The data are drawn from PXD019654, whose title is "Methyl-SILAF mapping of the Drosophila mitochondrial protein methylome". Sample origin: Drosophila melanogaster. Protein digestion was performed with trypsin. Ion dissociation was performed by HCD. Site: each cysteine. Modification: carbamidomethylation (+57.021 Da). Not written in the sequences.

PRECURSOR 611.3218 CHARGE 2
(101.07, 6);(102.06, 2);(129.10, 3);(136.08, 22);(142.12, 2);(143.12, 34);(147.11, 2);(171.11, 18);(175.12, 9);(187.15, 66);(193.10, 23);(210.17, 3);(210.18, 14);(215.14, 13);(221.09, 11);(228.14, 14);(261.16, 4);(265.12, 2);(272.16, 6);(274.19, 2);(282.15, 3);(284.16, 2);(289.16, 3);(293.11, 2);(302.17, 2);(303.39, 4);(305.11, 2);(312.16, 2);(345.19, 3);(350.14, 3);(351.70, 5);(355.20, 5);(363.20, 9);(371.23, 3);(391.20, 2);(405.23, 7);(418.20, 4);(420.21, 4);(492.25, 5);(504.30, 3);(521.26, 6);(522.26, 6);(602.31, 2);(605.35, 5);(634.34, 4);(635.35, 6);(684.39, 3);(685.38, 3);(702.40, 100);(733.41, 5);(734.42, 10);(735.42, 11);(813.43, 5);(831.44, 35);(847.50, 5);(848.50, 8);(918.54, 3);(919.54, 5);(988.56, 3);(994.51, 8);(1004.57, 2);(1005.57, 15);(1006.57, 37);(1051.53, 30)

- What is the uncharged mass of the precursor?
  1220.629 Da [(m/z − 1.00728) × 2].

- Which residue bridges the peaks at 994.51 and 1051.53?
  Spacing 57.02 -> glycine (G), residue mass 57.02.

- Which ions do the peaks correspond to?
  175.12 (y1), 274.19 (y2), 405.23 (y3), 504.30 (y4), 605.35 (y5), 702.40 (y6), 351.70 (y6^2), 831.44 (y7), 994.51 (y8), 1051.53 (y9), 171.11 (b2), 228.14 (b3), 391.20 (b4), 684.39 (y6-H2O), 685.38 (y6-NH3), 813.43 (y7-H2O), 143.12 (a2), 363.20 (a4), 602.31 (parent-H2O^2), 193.10 (int GY-CO), 221.09 (int GY), 265.12 (int YE-CO), 293.11 (int YE), 350.14 (int GYE), 102.06 (Imm-E), 136.08 (Imm-Y)

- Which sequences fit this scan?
  * GLGYEPTVMVR [0.99]
Further peaks fit a co-eluting peptide: TISAIVLTGSEK (2+, m/z 609.85): 147.11 (y1), 215.14 (b2), 302.17 (b3), 420.21 (y4), 521.26 (y5), 634.34 (y6), 733.41 (y7), 1004.57 (y10)